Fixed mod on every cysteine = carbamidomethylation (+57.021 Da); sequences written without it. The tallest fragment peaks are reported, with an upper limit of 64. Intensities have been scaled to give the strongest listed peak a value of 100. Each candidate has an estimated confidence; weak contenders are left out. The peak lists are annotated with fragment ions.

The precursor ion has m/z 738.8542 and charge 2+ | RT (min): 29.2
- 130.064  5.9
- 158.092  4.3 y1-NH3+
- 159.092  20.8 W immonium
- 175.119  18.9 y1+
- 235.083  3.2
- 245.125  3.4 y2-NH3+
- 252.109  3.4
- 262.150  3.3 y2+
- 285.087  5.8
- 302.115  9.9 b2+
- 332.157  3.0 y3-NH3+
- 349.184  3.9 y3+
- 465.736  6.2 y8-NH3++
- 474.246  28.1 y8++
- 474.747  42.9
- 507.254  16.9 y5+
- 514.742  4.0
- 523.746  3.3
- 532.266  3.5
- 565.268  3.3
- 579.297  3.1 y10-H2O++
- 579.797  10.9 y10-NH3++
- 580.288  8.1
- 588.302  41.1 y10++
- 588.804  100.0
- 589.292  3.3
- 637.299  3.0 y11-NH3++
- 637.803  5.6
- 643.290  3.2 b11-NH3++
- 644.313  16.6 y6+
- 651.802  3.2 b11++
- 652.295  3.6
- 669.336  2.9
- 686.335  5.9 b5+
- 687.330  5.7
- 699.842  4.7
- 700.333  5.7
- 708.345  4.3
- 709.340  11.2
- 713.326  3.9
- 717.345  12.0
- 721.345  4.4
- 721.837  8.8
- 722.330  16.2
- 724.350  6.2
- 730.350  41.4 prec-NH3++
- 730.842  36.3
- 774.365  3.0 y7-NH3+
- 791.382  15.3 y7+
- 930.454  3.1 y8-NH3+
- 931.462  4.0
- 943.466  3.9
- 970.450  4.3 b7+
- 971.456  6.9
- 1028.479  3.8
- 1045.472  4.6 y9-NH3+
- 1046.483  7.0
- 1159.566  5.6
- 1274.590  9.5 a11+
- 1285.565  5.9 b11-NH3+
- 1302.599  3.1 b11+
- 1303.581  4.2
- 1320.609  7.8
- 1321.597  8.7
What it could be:
- WDLDRFHGTSSR	0.99
Modifications: none
Chemical formula: C64H93N21O20
Calculated mass: 1475.6906 Da
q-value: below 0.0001
Protein: Carbamoyl-phosphate synthase [ammonia], mitochondrial (Cps1, Q8C196)
Location: 776-787
Observed mass: 1475.694 Da
Order not fixed by the main ion series: W1-D2, L3-D4, G8-T9

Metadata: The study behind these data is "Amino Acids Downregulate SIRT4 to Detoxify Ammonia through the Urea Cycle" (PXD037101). Sample organism: Mus musculus. Sample details: material: liver; extract: carbamyl-lysine peptide immunoenrichment. The digestion used trypsin. Tandem mass spectra were obtained on Orbitrap Fusion Lumos by means of HCD fragmentation.